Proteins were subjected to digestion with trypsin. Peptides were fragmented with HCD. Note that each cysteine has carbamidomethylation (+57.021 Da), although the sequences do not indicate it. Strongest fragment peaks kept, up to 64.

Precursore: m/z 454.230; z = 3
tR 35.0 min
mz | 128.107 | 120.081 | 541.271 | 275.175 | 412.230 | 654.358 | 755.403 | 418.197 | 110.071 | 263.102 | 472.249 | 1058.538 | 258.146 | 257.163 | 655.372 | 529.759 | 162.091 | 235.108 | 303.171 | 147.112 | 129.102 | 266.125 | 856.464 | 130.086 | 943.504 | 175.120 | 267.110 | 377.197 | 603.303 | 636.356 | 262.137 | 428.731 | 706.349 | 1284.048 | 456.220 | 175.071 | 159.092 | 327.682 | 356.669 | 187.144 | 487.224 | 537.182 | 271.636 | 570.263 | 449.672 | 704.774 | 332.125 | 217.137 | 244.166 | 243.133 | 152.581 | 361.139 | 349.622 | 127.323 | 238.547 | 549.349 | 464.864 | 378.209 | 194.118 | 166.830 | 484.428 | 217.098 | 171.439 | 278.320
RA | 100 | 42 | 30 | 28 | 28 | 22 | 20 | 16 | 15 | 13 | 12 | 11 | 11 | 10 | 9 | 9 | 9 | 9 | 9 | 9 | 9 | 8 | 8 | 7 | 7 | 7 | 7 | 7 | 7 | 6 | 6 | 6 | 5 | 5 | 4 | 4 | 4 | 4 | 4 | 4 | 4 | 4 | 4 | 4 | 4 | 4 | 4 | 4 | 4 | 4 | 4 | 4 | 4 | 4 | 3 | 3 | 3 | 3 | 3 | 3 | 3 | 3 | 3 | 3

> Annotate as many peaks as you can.
110.071 -> immonium H; 120.081 -> immonium F; 128.107 -> a1; 129.102 -> y1-H2O; 130.086 -> y1-NH3; 147.112 -> y1; 235.108 -> internal FD-CO; 243.133 -> internal LE; 257.163 -> y2-H2O; 258.146 -> y2-NH3; 262.137 -> y4-H2O++; 263.102 -> internal FD; 266.125 -> internal HQ; 267.110 -> internal EH; 275.175 -> y2; 303.171 -> b2; 327.682 -> y5++; 378.209 -> y6++; 412.230 -> y3; 418.197 -> b3; 428.731 -> y7++; 472.249 -> y8++; 487.224 -> b4-H2O; 529.759 -> y9++; 541.271 -> y4; 603.303 -> y10++; 636.356 -> y5-H2O; 654.358 -> y5; 755.403 -> y6; 856.464 -> y7

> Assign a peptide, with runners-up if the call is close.
(+42.01)-LFDSTTLEHQK [firm, 99%]

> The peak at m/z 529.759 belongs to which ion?
The signal at m/z 529.759 is annotated y9++: the last 9 residues (DSTTLEHQK), charge 2+.

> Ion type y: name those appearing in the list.
y1, y2, y3, y4, y5, y6, y7, y8, y9 and y10.

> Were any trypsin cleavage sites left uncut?
No site was missed.

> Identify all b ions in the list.
b2 and b3.